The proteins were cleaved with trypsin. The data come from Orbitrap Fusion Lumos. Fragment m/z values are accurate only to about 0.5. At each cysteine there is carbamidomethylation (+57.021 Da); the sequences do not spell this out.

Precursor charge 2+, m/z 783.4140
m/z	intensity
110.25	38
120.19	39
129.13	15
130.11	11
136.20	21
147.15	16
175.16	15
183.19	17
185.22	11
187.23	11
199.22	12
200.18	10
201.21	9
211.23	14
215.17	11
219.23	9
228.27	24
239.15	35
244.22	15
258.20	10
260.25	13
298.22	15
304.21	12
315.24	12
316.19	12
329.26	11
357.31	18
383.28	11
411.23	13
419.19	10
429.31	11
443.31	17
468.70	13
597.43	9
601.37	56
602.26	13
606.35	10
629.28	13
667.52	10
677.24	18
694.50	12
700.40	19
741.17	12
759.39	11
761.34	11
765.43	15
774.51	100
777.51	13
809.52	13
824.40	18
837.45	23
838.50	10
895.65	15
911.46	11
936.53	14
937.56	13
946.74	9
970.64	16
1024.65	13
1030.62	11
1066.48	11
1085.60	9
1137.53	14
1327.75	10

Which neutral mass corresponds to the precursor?
The expression (m/z − 1.00728) × 2 evaluates to 1564.813 Da.

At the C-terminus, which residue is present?
Residue: lysine (K).

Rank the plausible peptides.
HTEIDYITGYLLK
Match confidence: firm

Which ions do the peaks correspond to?
| m/z | ion |
|---|---|
| 147.15 | y1 |
| 260.25 | y2 |
| 694.50 | y6 |
| 970.64 | y8 |
| 1085.60 | y9 |
| 1327.75 | y11 |
| 239.15 | b2 |
| 759.39 | b6 |
| 1030.62 | b9 |
| 129.13 | y1-H2O |
| 211.23 | a2 |
| 774.51 | precursor-H2O 2+ |
| 136.20 | immonium Y |

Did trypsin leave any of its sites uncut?
Zero missed sites.

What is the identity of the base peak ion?
m/z 774.51 corresponds to precursor-H2O 2+, i.e. the whole peptide after loss of water.